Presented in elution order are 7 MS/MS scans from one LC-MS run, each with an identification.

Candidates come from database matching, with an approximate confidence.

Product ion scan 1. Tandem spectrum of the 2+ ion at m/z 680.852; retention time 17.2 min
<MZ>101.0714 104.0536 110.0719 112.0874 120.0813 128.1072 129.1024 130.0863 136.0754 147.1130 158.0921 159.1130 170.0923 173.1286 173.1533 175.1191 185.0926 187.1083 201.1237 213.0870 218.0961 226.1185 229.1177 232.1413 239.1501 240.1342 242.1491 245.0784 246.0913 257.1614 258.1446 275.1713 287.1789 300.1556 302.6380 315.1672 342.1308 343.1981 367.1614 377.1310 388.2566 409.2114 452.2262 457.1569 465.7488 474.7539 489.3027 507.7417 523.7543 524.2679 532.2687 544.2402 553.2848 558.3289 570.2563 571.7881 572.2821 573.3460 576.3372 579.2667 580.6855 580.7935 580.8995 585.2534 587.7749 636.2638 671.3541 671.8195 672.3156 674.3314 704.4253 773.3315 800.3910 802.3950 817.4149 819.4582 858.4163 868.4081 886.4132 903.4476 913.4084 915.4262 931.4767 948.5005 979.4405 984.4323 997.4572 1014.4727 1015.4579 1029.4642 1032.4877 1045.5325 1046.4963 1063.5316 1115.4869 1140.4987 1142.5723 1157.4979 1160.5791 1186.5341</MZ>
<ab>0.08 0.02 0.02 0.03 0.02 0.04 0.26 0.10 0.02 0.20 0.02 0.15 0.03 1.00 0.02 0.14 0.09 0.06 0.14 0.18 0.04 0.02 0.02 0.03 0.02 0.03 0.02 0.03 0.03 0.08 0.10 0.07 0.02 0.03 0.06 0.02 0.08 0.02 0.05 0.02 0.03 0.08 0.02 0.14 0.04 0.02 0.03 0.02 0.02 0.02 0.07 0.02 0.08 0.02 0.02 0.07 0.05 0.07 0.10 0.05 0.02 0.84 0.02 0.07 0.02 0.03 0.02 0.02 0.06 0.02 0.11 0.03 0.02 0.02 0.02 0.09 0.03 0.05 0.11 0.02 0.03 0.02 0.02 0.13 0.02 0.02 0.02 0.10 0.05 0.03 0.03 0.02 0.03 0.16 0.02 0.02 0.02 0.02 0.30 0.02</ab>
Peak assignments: [(101.0714, "Imm-Q"), (129.1024, "y1-H2O"), (130.0863, "y1-NH3"), (147.1130, "y1"), (173.1286, "a2"), (185.0926, "int. PD-CO"), (201.1237, "b2"), (213.0870, "int. PD"), (242.1491, "int. LQ"), (245.0784, "int. DE"), (257.1614, "y2-H2O"), (258.1446, "y2-NH3"), (275.1713, "y2"), (342.1308, "int. PDE"), (343.1981, "int. TLQ"), (388.2566, "y3"), (457.1569, "int. PDED"), (465.7488, "y8-H2O^2"), (474.7539, "y8^2"), (489.3027, "y4"), (523.7543, "y9-NH3^2"), (532.2687, "y9^2"), (558.3289, "y5-H2O"), (571.7881, "y10-H2O^2"), (572.2821, "y10-NH3^2"), (576.3372, "y5"), (580.7935, "y10^2"), (585.2534, "int. PDEDK"), (704.4253, "y6"), (819.4582, "y7"), (931.4767, "y8-NH3"), (948.5005, "y8"), (1046.4963, "y9-NH3"), (1063.5316, "y9"), (1142.5723, "y10-H2O"), (1160.5791, "y10")]
Possible sequences:
* SIPDEDKSTLQK 99%
Intensity explained: 68% | Backbone bonds with an ion: 10 of 11 | Species: Echinococcus multilocularis
Likely also present: SVQNDEDELRR (2+, m/z 680.82): y1 175.1191, b2 187.1083, b3 315.1672, b5 544.2402, y4 573.3460, y6 817.4149, b10 1186.5341

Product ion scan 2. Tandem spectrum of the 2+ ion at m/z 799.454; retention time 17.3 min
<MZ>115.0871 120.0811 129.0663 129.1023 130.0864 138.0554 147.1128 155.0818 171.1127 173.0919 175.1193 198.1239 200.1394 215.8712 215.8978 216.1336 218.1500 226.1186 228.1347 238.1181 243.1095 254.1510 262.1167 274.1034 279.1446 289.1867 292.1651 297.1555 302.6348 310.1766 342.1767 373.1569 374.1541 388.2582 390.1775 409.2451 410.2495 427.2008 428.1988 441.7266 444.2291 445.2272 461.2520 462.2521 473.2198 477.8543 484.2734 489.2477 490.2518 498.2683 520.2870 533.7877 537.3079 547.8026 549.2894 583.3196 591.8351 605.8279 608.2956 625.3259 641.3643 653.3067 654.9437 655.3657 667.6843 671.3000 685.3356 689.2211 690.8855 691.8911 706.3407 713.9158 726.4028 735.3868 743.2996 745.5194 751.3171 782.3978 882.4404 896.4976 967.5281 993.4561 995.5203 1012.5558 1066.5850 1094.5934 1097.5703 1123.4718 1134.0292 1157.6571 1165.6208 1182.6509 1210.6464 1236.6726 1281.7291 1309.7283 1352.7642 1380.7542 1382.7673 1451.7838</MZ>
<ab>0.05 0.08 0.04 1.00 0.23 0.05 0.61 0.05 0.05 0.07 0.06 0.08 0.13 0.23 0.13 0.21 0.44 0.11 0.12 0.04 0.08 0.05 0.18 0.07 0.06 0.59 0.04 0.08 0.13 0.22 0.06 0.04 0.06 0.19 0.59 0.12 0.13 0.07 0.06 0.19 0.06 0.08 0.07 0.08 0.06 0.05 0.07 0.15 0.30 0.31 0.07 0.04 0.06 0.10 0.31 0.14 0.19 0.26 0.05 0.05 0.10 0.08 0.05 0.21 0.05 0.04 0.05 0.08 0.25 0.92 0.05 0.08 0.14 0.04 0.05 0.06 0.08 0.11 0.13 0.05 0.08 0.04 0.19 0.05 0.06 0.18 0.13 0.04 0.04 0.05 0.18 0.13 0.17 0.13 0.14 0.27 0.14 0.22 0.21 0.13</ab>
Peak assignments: [(129.1023, "y1-H2O"), (130.0864, "y1-NH3"), (147.1128, "y1"), (198.1239, "b2-H2O"), (200.1394, "y2-H2O"), (216.1336, "b2"), (218.1500, "y2"), (289.1867, "y3"), (297.1555, "int. PQA"), (388.2582, "y4"), (549.2894, "b10^2"), (605.8279, "b11^2"), (655.3657, "b12^2"), (690.8855, "b13^2"), (691.8911, "y13^2"), (726.4028, "b14^2"), (896.4976, "b8"), (1097.5703, "b10"), (1157.6571, "y11"), (1210.6464, "b11"), (1281.7291, "a12"), (1309.7283, "b12"), (1352.7642, "a13"), (1380.7542, "b13"), (1382.7673, "y13"), (1451.7838, "b14")]
Possible sequences:
* SKPQAIRDSNIVAAK 99%
Intensity explained: 49% | Backbone bonds with an ion: 8 of 14 | Species: Echinococcus multilocularis

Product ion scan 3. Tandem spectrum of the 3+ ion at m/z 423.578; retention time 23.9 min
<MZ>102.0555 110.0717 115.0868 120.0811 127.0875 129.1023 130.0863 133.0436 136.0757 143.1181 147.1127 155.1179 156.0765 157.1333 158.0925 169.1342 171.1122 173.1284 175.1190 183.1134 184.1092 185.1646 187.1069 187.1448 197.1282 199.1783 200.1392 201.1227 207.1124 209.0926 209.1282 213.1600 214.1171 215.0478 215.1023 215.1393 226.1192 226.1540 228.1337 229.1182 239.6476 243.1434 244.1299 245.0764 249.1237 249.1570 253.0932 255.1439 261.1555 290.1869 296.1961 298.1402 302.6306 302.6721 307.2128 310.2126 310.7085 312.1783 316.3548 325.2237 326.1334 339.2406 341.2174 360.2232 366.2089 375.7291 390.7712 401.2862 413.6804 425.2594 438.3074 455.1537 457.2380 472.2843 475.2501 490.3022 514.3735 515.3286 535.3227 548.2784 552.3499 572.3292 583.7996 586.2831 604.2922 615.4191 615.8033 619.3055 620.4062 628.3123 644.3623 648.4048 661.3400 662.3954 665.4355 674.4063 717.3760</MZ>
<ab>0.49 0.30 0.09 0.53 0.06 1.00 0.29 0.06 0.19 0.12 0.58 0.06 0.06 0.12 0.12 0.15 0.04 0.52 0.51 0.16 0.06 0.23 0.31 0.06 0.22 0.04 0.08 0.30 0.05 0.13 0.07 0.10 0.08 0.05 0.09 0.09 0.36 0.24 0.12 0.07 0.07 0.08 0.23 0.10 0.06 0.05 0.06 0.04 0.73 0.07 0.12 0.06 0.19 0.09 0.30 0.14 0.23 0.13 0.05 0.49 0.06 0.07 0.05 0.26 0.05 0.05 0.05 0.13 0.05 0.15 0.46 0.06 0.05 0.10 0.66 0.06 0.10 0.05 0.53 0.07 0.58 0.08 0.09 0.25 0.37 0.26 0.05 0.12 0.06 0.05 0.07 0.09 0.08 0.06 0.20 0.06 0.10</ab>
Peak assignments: [(102.0555, "Imm-E"), (129.1023, "y1-H2O"), (130.0863, "y1-NH3"), (147.1127, "y1"), (209.1282, "b2-NH3"), (226.1540, "b2"), (243.1434, "y2-H2O"), (244.1299, "y2-NH3"), (261.1555, "y2"), (307.2128, "b3-H2O"), (310.2126, "int. PVL"), (325.2237, "b3"), (341.2174, "int. LNL"), (360.2232, "y3"), (438.3074, "b4"), (457.2380, "y4-H2O"), (475.2501, "y4"), (535.3227, "b5-NH3"), (552.3499, "b5"), (586.2831, "y5-H2O"), (604.2922, "y5"), (648.4048, "b6-NH3"), (665.4355, "b6"), (717.3760, "y6")]
Possible sequences:
* KPVLNLEDVNK 99%
Intensity explained: 48% | Backbone bonds with an ion: 9 of 10 | Species: Echinococcus multilocularis

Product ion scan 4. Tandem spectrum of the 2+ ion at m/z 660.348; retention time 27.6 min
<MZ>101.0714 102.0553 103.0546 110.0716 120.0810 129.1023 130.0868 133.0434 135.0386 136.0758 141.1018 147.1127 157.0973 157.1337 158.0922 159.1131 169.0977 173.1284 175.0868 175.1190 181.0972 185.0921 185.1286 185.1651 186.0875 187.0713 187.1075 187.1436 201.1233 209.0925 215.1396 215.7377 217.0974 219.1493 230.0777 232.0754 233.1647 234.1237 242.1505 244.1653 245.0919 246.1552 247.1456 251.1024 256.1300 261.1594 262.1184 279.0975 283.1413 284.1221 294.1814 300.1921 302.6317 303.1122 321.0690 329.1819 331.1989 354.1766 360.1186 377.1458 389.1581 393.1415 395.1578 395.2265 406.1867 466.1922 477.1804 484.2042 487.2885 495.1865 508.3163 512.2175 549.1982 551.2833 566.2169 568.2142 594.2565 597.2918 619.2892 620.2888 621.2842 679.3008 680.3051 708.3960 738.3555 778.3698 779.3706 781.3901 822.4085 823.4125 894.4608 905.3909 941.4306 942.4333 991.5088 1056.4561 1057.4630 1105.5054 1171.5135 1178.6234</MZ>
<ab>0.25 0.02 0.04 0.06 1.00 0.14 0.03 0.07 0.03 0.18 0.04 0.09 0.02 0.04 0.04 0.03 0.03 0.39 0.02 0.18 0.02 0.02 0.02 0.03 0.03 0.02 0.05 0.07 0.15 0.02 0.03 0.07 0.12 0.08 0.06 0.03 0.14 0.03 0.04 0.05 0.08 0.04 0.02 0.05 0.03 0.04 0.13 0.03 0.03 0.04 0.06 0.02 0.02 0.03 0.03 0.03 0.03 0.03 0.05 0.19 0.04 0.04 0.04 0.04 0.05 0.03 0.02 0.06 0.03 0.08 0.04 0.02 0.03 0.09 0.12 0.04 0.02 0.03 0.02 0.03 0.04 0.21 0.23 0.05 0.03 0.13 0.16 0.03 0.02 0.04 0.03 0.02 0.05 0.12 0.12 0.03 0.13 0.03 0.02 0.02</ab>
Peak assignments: [(101.0714, "Imm-Q"), (102.0553, "Imm-E"), (120.0810, "Imm-F"), (129.1023, "y1-H2O"), (130.0868, "y1-NH3"), (147.1127, "y1"), (173.1284, "a2"), (201.1233, "b2"), (284.1221, "int. PAD"), (294.1814, "y2"), (329.1819, "b3"), (395.2265, "y3"), (484.2042, "int. PADAE"), (508.3163, "y4"), (551.2833, "y10-H2O^2"), (597.2918, "int. PADAEI"), (708.3960, "y6"), (823.4125, "y7"), (894.4608, "y8"), (991.5088, "y9")]
Possible sequences:
* TVQPADAEITFK 99%
Intensity explained: 38% | Backbone bonds with an ion: 9 of 11 | Species: Echinococcus multilocularis

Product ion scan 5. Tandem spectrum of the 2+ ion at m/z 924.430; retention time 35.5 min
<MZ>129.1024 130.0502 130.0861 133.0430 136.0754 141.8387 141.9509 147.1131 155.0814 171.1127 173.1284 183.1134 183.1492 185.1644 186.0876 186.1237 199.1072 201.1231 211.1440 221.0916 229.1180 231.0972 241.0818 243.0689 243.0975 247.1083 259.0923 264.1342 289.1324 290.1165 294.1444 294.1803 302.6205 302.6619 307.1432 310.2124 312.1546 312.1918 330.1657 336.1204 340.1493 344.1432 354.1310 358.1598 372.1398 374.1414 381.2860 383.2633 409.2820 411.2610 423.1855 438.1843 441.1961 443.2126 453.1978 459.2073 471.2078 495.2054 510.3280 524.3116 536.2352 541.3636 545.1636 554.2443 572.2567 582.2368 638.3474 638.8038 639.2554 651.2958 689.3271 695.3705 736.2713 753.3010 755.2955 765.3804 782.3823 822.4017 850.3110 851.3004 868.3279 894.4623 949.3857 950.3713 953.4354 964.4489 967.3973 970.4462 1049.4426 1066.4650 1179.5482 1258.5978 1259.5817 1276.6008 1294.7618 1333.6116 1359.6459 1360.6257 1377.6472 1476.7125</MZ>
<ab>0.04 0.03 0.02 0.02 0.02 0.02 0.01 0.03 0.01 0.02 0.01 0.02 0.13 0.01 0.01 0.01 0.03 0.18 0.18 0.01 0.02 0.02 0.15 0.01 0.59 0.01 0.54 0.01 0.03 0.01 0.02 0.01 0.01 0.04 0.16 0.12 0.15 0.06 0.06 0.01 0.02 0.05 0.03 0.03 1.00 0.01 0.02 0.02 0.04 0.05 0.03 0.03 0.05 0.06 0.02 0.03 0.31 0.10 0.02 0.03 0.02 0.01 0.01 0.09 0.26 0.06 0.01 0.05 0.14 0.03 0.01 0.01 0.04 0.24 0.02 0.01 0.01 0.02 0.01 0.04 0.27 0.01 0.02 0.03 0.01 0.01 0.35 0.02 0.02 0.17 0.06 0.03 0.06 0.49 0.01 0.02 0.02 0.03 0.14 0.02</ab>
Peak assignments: [(129.1024, "y1-H2O"), (130.0861, "y1-NH3"), (133.0430, "Imm-C(cam)"), (147.1131, "y1"), (171.1127, "int. TP-CO"), (173.1284, "int. VT-CO"), (183.1134, "int. VT-H2O"), (183.1492, "int. PL-CO"), (199.1072, "int. TP"), (201.1231, "int. VT"), (211.1440, "int. PL"), (229.1180, "int. EV"), (231.0972, "int. EE-CO"), (241.0818, "int. EE-H2O"), (243.0975, "b2"), (259.0923, "int. EE"), (289.1324, "y2-H2O"), (290.1165, "y2-NH3"), (294.1803, "int. TPL-H2O"), (307.1432, "y2"), (310.2124, "int. PLV"), (312.1546, "int. EVT-H2O"), (312.1918, "int. TPL"), (330.1657, "int. EVT"), (340.1493, "int. EEV-H2O"), (344.1432, "a3"), (354.1310, "b3-H2O"), (358.1598, "int. EEV"), (372.1398, "b3"), (409.2820, "int. PLVV"), (411.2610, "int. VTPL"), (438.1843, "y3"), (443.2126, "a4"), (453.1978, "b4-H2O"), (459.2073, "int. EEVT"), (471.2078, "b4"), (495.2054, "y4"), (554.2443, "b5-H2O"), (572.2567, "b5"), (582.2368, "y5"), (638.3474, "int. PLVVDN"), (638.8038, "y12^2"), (639.2554, "y6"), (651.2958, "b6-H2O"), (689.3271, "y13^2"), (736.2713, "y7-NH3"), (753.3010, "y7"), (850.3110, "y8-H2O"), (851.3004, "y8-NH3"), (868.3279, "y8"), (949.3857, "y9-H2O"), (950.3713, "y9-NH3"), (967.3973, "y9"), (1049.4426, "y10-NH3"), (1066.4650, "y10"), (1179.5482, "y11"), (1258.5978, "y12-H2O"), (1259.5817, "y12-NH3"), (1276.6008, "y12"), (1359.6459, "y13-H2O"), (1360.6257, "y13-NH3"), (1377.6472, "y13"), (1476.7125, "y14")]
Possible sequences:
* (+42.01)-AEEVTPLVVDNGSGMC(+57.02)K 99%
Intensity explained: 92% | Backbone bonds with an ion: 15 of 16

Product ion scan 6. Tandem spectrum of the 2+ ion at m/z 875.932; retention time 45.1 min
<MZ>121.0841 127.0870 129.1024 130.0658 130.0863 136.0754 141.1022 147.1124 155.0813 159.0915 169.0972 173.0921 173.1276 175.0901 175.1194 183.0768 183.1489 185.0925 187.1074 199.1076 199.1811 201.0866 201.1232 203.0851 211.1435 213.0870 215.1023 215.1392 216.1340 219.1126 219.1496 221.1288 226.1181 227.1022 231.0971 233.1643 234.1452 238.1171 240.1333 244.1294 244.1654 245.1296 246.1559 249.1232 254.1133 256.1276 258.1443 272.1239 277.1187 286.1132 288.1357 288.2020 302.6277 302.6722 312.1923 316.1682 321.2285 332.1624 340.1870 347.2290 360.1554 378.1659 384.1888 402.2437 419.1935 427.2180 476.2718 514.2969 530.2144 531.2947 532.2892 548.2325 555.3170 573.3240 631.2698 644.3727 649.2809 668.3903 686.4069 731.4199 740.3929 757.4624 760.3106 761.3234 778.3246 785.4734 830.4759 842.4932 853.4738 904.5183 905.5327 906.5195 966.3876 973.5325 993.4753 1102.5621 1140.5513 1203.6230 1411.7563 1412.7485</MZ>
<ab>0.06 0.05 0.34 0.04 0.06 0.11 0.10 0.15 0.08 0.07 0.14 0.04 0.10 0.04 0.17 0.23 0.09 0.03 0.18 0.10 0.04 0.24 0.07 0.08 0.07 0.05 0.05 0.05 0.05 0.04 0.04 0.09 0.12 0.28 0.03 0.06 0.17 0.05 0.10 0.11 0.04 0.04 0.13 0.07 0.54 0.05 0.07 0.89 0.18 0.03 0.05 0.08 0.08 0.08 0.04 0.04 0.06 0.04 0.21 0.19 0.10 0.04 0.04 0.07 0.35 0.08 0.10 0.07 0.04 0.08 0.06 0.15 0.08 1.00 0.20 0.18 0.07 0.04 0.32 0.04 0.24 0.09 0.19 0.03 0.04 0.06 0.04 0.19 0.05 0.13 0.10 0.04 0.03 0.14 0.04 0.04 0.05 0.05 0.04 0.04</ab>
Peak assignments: [(129.1024, "y1-H2O"), (130.0863, "y1-NH3"), (147.1124, "y1"), (173.0921, "a2"), (173.1276, "int. LS-CO"), (183.0768, "b2-H2O"), (183.1489, "int. LP-CO"), (199.1076, "int. PE-CO"), (201.0866, "b2"), (201.1232, "int. LS"), (211.1435, "int. LP"), (213.0870, "int. ET-H2O"), (216.1340, "y2-H2O"), (219.1126, "int. AF"), (227.1022, "int. PE"), (231.0971, "int. ET"), (234.1452, "y2"), (244.1294, "a3"), (249.1232, "int. FE-CO"), (254.1133, "b3-H2O"), (272.1239, "b3"), (277.1187, "int. FE"), (288.1357, "int. MGV"), (340.1870, "int. LPE"), (347.2290, "y3"), (360.1554, "int. FET-H2O"), (378.1659, "int. FET"), (419.1935, "b4"), (427.2180, "int. PELS"), (476.2718, "y4"), (548.2325, "b5"), (555.3170, "y5-H2O"), (573.3240, "y5"), (631.2698, "b6-H2O"), (649.2809, "b6"), (668.3903, "y6-H2O"), (686.4069, "y6"), (760.3106, "b7-H2O"), (778.3246, "b7"), (785.4734, "y7"), (842.4932, "y8"), (966.3876, "b9"), (973.5325, "y9"), (1203.6230, "y11")]
Possible sequences:
* (+42.01)-GTAFETEMGVLPELSK 99%
Intensity explained: 65% | Backbone bonds with an ion: 14 of 15 | Species: Echinococcus multilocularis

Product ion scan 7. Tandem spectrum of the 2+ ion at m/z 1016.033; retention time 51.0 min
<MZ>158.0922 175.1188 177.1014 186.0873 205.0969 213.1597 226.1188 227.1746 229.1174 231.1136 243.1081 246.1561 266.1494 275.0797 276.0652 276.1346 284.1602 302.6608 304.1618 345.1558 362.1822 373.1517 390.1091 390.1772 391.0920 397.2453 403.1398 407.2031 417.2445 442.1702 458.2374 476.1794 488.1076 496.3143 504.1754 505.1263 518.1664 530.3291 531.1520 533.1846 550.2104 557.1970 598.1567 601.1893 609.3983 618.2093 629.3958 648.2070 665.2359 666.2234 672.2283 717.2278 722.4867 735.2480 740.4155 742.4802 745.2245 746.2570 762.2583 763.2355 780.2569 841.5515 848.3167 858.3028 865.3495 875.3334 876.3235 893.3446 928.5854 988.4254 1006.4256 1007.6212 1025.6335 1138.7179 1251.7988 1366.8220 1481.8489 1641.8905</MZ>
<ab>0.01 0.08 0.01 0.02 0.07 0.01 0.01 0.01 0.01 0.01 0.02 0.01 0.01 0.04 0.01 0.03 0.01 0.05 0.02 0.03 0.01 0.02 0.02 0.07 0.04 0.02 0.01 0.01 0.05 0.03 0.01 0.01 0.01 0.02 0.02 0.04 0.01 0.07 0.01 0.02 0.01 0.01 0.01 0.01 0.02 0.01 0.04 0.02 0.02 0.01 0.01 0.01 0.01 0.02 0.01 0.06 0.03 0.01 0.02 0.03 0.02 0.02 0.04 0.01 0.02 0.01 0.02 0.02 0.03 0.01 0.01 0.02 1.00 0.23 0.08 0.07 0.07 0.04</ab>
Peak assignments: [(158.0922, "y1-NH3"), (175.1188, "y1"), (177.1014, "a2"), (186.0873, "int. AN"), (205.0969, "b2"), (213.1597, "int. VL"), (227.1746, "int. LL"), (229.1174, "int. DL"), (243.1081, "int. GAN"), (266.1494, "int. PSV-H2O"), (275.0797, "int. NC(+57.02)"), (276.0652, "int. C(+57.02)D"), (276.1346, "b3"), (284.1602, "int. PSV"), (304.1618, "y2"), (362.1822, "a4"), (373.1517, "b4-NH3"), (390.1091, "int. NC(+57.02)D"), (390.1772, "b4"), (391.0920, "int. C(+57.02)DD"), (397.2453, "int. LPSV"), (403.1398, "int. GANC(+57.02)"), (417.2445, "y3"), (496.3143, "int. PSVLV"), (504.1754, "int. C(+57.02)DDL"), (530.3291, "y4"), (533.1846, "b5-NH3"), (550.2104, "b5"), (609.3983, "int. PSVLVL"), (629.3958, "y5"), (648.2070, "b6-NH3"), (665.2359, "b6"), (742.4802, "y6"), (762.2583, "b7-H2O"), (763.2355, "b7-NH3"), (780.2569, "b7"), (841.5515, "y7"), (865.3495, "a8"), (875.3334, "b8-H2O"), (876.3235, "b8-NH3"), (893.3446, "b8"), (928.5854, "y8"), (988.4254, "b9-H2O"), (1006.4256, "b9"), (1007.6212, "y9-H2O"), (1025.6335, "y9"), (1138.7179, "y10"), (1251.7988, "y11"), (1366.8220, "y12"), (1481.8489, "y13"), (1641.8905, "y14")]
Possible sequences:
* FGANC(+57.02)DDLLPSVLVLLER 99%
Intensity explained: 84% | Backbone bonds with an ion: 16 of 17 | Species: Echinococcus multilocularis

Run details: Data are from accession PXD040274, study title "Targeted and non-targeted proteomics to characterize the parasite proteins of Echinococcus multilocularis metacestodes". Source organism: Echinococcus multilocularis. Conditions of this sample: material: metacestode vesicle tissue; method: nanoLC C18, Q Exactive, data-dependent label-free. Proteins were subjected to digestion with trypsin. Dissociation method: HCD.